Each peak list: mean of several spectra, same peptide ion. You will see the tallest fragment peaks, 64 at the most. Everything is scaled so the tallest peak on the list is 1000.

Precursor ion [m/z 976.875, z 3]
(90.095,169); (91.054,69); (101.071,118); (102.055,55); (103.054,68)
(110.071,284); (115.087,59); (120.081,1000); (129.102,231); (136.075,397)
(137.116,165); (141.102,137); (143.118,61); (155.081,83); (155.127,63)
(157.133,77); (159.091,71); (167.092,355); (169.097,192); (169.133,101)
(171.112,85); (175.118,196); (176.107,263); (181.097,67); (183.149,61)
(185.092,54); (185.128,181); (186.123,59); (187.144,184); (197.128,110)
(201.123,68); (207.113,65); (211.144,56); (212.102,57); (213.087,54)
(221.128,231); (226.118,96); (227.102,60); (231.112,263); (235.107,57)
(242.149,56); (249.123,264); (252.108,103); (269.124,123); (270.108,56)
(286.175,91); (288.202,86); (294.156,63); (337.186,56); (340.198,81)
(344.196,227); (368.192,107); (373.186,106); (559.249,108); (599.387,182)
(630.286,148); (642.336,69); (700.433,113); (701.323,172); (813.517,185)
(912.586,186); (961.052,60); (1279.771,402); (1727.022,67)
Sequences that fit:
  FTIAASFGNVH[Carbamidomethyl]GVYKPGNVVLTPTILR (0.85)
Modifications: carbamidomethylation on H11 | Molecular formula: C136H214N36O36 | Cleavages seen: 10 of 26 | Order taken from the database: F1-T2, I3-V10, G12-K15, P16-V19, P23-I25
Peaks accounted for: {"175.118": "y(1)", "288.202": "y(2)", "599.387": "y(5)", "700.433": "y(6)", "813.517": "y(7)", "912.586": "y(8)", "1279.771": "y(12)", "1727.022": "y(16)", "961.052": "y(17)(2+)", "249.123": "b(2)", "231.112": "b(2)-18", "344.196": "b(3)-18", "221.128": "a(2)", "155.081": "PG internal", "157.133": "IA-28 internal", "185.128": "IA internal", "207.113": "SF-28 internal", "235.107": "SF internal", "252.108": "H[Carbamidomethyl]G internal", "269.124": "PGN internal", "286.175": "TIA internal", "294.156": "VH[Carbamidomethyl] internal", "368.192": "PGNV internal", "110.071": "H immonium", "120.081": "F immonium", "136.075": "Y immonium"}

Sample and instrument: The sample is from Escherichia coli. Fragmentation used: HCD.